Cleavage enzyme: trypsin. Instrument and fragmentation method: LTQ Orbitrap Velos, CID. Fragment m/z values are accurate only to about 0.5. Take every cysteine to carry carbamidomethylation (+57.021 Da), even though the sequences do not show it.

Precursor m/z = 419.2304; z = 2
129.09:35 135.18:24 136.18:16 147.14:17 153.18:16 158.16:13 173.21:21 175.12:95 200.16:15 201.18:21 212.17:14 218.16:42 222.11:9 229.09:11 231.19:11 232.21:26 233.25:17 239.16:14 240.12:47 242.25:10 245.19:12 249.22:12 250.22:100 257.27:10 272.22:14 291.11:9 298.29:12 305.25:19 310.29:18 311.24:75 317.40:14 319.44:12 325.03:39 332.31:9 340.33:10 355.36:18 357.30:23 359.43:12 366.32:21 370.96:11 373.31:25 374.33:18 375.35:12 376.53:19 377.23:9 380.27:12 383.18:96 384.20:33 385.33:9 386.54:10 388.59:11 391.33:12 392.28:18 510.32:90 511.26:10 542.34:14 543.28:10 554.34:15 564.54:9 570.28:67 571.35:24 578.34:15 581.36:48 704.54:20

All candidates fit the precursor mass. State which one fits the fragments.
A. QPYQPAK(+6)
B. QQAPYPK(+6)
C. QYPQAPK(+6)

B, namely QQAPYPK(+6). Matched b and y ions: 2 for A, 7 for B and 3 for C.

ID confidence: very high
Assigned peaks: y2+ = 250.22, y4+ = 510.32, b3-NH3+ = 311.24, b5-H2O+ = 570.28, y5+ = 581.36, b2-NH3+ = 240.12, y2-H2O+ = 232.21, y1-H2O+ = 135.18, b5-H2O+ isotope = 571.35, b3-H2O+ = 310.29, y1+ = 153.18, b2-H2O+ = 239.16, a2+ = 229.09, b2+ = 257.27, y4+ isotope = 511.26